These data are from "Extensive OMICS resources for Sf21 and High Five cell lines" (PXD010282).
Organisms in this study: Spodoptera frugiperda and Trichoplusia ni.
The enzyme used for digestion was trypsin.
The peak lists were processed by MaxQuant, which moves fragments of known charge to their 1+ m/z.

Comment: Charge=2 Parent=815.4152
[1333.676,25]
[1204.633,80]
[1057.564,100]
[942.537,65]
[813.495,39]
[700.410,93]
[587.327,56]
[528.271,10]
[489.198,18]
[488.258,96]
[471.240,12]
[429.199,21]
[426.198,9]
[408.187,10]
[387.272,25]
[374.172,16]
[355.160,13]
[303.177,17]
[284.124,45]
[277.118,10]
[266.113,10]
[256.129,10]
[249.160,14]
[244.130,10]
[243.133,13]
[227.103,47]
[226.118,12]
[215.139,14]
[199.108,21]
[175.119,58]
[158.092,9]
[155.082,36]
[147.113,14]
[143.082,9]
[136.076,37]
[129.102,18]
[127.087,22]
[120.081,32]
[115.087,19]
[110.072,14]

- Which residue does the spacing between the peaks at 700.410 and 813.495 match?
  For a gap of 113.085, the match is leucine or isoleucine (L/I), with residue mass 113.084.

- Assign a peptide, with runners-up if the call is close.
  - AAGPEFDEILVGQGAR	confident

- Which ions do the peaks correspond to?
  1057.564: y10
488.258: y5
700.410: y7
1204.633: y11
942.537: y9
175.119: y1
587.327: y6
227.103: internal PE
284.124: internal GPE
813.495: y8
155.082: internal GP
120.081: F immonium
1333.676: y12
127.087: internal GP-CO
199.108: internal PE-CO
115.087: a2
489.198: internal PEFD
303.177: y3
374.172: internal PEF
215.139: internal EI-CO
243.133: internal EI
355.160: internal AGPE
226.118: internal AGP
266.113: internal GPE-H2O
277.118: internal EF
408.187: b5-H2O
143.082: b2
426.198: b5
158.092: y1-NH3

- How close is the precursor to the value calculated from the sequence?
  From the calculated m/z, 815.4152, an error of 0.0 ppm follows.